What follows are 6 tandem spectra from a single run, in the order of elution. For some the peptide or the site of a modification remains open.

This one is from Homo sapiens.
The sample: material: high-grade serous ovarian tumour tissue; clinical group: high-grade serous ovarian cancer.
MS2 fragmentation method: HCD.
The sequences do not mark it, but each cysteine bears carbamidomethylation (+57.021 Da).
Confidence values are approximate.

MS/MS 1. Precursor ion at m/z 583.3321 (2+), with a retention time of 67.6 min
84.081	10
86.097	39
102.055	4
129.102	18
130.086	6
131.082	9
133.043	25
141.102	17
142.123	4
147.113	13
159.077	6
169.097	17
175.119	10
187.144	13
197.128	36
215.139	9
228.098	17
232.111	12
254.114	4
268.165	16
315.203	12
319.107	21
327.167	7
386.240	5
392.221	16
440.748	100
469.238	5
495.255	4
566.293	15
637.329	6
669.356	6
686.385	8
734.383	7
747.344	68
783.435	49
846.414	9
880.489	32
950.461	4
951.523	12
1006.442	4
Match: ITAPPGTAAAPAK - 99%
Labelled peaks: {"imm(K-NH3)": 84.081, "imm(L/I)": 86.097, "y1-H2O": 129.102, "y1-NH3": 130.086, "int. GT-CO": 131.082, "int. AP-CO": 141.102, "y1": 147.113, "int. GT": 159.077, "int. AP": 169.097, "a2": 187.144, "b2-H2O": 197.128, "b2": 215.139, "b3-H2O": 268.165, "y3": 315.203, "int. PGTA": 327.167, "y4": 386.240, "y9 2+": 392.221, "y10 2+": 440.748, "int. PGTAAA": 469.238, "int. PPGTAA": 495.255, "y8-NH3": 669.356, "y8": 686.385, "y9": 783.435, "y10": 880.489, "y11": 951.523}

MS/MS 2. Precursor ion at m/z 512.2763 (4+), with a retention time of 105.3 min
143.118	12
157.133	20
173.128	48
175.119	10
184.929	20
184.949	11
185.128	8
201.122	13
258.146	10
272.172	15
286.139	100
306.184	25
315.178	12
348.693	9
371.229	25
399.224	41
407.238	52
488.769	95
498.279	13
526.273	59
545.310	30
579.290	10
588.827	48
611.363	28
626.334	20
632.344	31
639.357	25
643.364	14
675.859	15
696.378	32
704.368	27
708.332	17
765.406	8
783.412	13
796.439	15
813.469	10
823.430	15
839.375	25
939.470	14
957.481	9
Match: SARPGGLGSSSLYGLGASRPR - 99%
Labelled peaks: {"int. SL-CO": 173.128, "y1": 175.119, "int. SL": 201.122, "int. LGS": 258.146, "y2": 272.172, "b3": 315.178, "b8 2+": 348.693, "y8 2+": 407.238, "y9 2+": 488.769, "y4-NH3": 498.279, "b6": 526.273, "y10 2+": 545.310, "y11 2+": 588.827, "a7": 611.363, "y6-NH3": 626.334, "y12 2+": 632.344, "b7": 639.357, "y6": 643.364, "y13 2+": 675.859, "b8": 696.378, "y14 2+": 704.368, "b9-H2O": 765.406, "b9": 783.412, "y8-NH3": 796.439, "y8": 813.469, "b11-H2O": 939.470, "b11": 957.481}

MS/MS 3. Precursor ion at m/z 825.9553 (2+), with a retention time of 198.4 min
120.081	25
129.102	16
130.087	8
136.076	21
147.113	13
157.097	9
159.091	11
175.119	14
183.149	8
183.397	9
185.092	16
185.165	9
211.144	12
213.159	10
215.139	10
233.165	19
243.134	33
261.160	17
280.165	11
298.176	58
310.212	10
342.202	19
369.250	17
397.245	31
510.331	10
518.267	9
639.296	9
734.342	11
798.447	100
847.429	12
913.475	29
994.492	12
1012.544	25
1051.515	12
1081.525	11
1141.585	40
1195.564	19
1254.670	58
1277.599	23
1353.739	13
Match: SPLVLEVDPN[+0.9840]IQAVR - 60%; else SPLVLEVDPNIQ[+0.9840]AVR - 40%
Localization is not certain.
Labelled peaks, assuming the first: {"a2": 157.097, "y1": 175.119, "int. PL-CO": 183.149, "b2": 185.092, "int. LV-CO": 185.165, "int. PL": 211.144, "int. LV": 213.159, "int. LE-CO": 215.139, "int. LE": 243.134, "b3-H2O": 280.165, "b3": 298.176, "int. PLV": 310.212, "int. VLE": 342.202, "a4": 369.250, "b4": 397.245, "b5": 510.331, "y7": 798.447, "y8": 913.475, "y9": 1012.544, "y10": 1141.585, "y11": 1254.670, "y12": 1353.739}

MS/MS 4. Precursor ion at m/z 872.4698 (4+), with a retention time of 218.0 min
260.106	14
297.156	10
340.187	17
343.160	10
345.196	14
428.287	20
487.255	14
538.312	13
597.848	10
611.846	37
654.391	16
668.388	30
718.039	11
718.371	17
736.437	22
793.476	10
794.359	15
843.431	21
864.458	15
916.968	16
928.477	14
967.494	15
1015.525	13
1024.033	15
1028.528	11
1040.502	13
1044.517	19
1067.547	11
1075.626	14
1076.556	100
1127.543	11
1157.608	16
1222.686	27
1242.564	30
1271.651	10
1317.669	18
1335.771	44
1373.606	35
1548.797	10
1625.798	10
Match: KKGPEPVPLEFIPAQGLLGRPGELCAQHFTLS - 60%
Labelled peaks: {"int. PAQ": 297.156, "int. PLE": 340.187, "int. PLEF": 487.255, "b10 2+": 538.312, "b11 2+": 611.846, "b12 2+": 668.388, "y20 3+": 718.039, "y20 3+ M+1": 718.371, "b7": 736.437, "y15 2+": 843.431, "y17 2+": 928.477, "y20-H2O 2+": 1067.547, "b10": 1075.626, "y20 2+": 1076.556, "b11": 1222.686, "b12": 1335.771}

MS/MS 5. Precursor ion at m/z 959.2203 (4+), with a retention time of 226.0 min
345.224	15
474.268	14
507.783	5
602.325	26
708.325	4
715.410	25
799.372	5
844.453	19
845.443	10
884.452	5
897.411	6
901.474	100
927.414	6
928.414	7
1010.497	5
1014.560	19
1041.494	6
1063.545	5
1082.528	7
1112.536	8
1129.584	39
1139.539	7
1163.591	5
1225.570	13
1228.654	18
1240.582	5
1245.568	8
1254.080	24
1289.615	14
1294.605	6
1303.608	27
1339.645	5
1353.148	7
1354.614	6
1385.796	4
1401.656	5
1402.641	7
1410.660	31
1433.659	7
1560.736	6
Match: Q[+0.9840]DAEQPTRYETLFQALDRNGDGVVDIGELQEGLR - 75%; else QDAEQ[+0.9840]PTRYETLFQALDRNGDGVVDIGELQEGLR - 10%
Localization is not certain.
Labelled peaks, assuming the first: {"y3": 345.224, "y4": 474.268, "y9 2+": 507.783, "y5": 602.325, "b12-H2O 2+": 708.325, "y6": 715.410, "y7": 844.453, "y8-NH3": 884.452, "y8": 901.474, "b8": 927.414, "b8 M+1": 928.414, "y9": 1014.560, "y20 2+": 1063.545, "b18 2+": 1082.528, "y10": 1129.584, "b19 2+": 1139.539, "b21 2+": 1225.570, "y11": 1228.654, "b22-NH3 2+": 1245.568, "b22 2+": 1254.080, "b23-H2O 2+": 1294.605, "b23 2+": 1303.608, "b24 2+": 1353.148, "b25-H2O 2+": 1401.656, "b25 2+": 1410.660, "b12": 1433.659}

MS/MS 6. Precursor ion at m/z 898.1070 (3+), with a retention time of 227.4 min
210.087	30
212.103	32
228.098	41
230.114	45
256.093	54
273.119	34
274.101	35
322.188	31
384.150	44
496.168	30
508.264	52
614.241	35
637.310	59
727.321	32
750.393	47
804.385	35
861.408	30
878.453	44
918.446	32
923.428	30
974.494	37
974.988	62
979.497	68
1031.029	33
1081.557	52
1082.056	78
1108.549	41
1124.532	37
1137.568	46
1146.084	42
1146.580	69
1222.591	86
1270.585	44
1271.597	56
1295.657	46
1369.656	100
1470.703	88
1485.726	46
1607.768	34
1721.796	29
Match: N[+0.9840]GTQETILLNHTFNETQIEWFR - 95%
Labelled peaks: {"int. TQ-H2O": 212.103, "int. TQ": 230.114, "b3-H2O": 256.093, "b3": 274.101, "y2": 322.188, "b4-H2O": 384.150, "y3": 508.264, "b6-H2O": 614.241, "y4": 637.310, "b7-H2O": 727.321, "y5": 750.393, "y12 2+": 804.385, "y13 2+": 861.408, "y6": 878.453, "y15 2+": 974.494, "y15 2+ M+1": 974.988, "y7": 979.497, "y16 2+": 1031.029, "y17 2+": 1081.557, "y17 2+ M+1": 1082.056, "y8": 1108.549, "y18-NH3 2+": 1137.568, "y18 2+": 1146.084, "y18 2+ M+1": 1146.580, "b11": 1222.591, "y10": 1369.656, "b13": 1470.703, "y12": 1607.768, "y13": 1721.796}